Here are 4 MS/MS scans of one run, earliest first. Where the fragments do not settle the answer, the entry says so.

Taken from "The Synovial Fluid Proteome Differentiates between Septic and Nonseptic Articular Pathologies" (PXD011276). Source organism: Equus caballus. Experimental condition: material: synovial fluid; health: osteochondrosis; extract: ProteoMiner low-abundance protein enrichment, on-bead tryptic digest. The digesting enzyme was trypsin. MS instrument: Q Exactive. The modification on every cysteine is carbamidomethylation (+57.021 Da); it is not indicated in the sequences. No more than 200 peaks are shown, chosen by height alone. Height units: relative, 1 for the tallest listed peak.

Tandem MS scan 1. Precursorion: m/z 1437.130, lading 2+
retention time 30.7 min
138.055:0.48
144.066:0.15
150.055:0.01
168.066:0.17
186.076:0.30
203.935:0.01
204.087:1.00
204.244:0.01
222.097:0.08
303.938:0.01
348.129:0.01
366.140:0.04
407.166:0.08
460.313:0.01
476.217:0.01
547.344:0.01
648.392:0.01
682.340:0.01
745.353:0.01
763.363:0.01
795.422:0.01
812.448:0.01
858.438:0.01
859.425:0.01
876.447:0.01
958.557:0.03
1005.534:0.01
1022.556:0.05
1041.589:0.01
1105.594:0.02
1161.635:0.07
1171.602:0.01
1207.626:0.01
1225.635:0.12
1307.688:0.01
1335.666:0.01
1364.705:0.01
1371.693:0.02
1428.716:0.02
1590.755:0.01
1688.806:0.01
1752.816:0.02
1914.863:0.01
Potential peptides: unassigned

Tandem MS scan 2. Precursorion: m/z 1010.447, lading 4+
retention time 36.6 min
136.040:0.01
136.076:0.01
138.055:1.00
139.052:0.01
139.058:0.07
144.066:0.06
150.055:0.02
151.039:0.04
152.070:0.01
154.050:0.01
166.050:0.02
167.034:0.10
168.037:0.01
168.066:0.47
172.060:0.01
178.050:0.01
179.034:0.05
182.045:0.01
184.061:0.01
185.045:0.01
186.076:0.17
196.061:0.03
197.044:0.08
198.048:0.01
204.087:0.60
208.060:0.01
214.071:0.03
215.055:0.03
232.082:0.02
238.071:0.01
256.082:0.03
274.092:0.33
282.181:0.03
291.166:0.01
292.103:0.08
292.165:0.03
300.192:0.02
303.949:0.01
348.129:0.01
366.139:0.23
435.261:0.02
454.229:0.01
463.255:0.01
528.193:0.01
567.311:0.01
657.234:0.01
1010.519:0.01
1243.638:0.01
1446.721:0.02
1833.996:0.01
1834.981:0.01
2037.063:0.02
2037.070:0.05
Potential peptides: {"LSVYKPLAGN[Glycan:HexNAc4Hex5NeuAc2]HSLYGSK": 0.90}
Formula: C168H268N28O85
Calculated monoisotopic mass: 4037.7509 Da
Organism: Equus caballus
Ion assignments: immonium Y at 136.076 | oxonium HexNAc fragment at 138.055 | oxonium HexNAc fragment 13C at 139.058 | oxonium HexNAc fragment at 144.066 | oxonium HexNAc-2H2O at 168.066 | oxonium HexNAc-H2O at 186.076 | oxonium HexNAc at 204.087 | oxonium NeuAc-H2O at 274.092 | b3-H2O at 282.181 | oxonium NeuAc at 292.103 | int(YK) at 292.165 | b3 at 300.192 | oxonium HexHexNAc at 366.139 | a4 at 435.261 | y4 at 454.229 | b4 at 463.255 | oxonium Hex2HexNAc at 528.193 | y12 at 1243.638 | Y0 at 1833.996 | Y1 at 2037.063

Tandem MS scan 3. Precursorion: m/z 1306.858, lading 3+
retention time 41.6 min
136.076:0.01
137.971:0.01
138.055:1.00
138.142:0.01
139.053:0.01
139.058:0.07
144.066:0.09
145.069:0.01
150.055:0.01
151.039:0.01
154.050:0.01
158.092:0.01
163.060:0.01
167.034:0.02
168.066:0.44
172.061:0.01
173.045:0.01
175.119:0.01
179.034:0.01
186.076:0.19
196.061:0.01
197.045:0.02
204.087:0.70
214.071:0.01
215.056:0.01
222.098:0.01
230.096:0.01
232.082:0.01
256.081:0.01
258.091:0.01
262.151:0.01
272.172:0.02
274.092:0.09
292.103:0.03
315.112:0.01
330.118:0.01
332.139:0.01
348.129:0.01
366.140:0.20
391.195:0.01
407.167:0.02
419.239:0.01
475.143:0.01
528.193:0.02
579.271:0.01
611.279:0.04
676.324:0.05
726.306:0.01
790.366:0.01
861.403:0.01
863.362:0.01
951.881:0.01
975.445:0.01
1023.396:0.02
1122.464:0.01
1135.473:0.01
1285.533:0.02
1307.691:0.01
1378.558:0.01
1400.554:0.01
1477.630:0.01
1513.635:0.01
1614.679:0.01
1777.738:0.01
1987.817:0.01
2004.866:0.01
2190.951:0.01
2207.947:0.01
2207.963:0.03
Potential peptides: {"LN[Glycan:HexNAc4Hex5NeuAc1]YTLDYVCHDGYESR": 0.90}
Formula: C160H244N28O83S
Calculated monoisotopic mass: 3917.5454 Da
Organism: Equus caballus
Ion assignments: oxonium HexNAc fragment at 138.055 | oxonium HexNAc fragment 13C at 139.058 | oxonium HexNAc fragment at 144.066 | oxonium HexNAc fragment 13C at 145.069 | oxonium HexNAc-2H2O at 168.066 | oxonium HexNAc-H2O at 186.076 | oxonium HexNAc at 204.087 | y2 at 262.151 | oxonium NeuAc-H2O at 274.092 | oxonium NeuAc at 292.103 | oxonium HexHexNAc at 366.140 | oxonium Hex2HexNAc at 528.193 | y5 at 611.279 | y8 at 1023.396 | y10 at 1285.533 | Y0 at 2004.866 | Y1 at 2207.963

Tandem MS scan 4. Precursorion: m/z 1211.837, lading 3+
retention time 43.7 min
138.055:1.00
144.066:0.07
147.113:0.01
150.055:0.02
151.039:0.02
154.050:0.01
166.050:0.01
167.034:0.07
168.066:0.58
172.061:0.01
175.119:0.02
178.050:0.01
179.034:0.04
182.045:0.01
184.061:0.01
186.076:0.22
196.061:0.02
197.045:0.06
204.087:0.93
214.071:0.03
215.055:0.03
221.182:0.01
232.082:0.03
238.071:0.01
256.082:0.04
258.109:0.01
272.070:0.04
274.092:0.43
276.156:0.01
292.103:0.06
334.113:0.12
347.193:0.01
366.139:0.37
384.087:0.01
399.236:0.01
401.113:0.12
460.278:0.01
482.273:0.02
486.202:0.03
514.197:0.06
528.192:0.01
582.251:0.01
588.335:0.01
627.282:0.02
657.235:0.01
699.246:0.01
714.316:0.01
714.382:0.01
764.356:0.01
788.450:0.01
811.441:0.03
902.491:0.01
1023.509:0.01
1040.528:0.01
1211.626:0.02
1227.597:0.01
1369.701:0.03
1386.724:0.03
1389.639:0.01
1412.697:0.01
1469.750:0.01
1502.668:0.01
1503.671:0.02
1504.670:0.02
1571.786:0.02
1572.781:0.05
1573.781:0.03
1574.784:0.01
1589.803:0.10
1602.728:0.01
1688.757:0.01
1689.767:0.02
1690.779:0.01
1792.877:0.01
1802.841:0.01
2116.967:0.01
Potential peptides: {"QELNNSLQLAEK, glycosylated (about 2246 Da of glycan, composition uncertain), taking the precursor as the M+1 isotope peak": 0.90}
Ion assignments: oxonium HexNAc fragment at 138.055 | oxonium HexNAc fragment at 144.066 | oxonium HexNAc-2H2O at 168.066 | oxonium HexNAc-H2O at 186.076 | oxonium HexNAc at 204.087 | oxonium NeuAc-H2O at 274.092 | oxonium NeuAc at 292.103 | y3 at 347.193 | oxonium HexHexNAc at 366.139 | y4 at 460.278 | oxonium Hex2HexNAc at 528.192 | y5 at 588.335 | b9-NH3 at 1023.509 | Y0 at 1386.724 | Y1 at 1589.803 | Y2 at 1792.877 | Y4 at 2116.967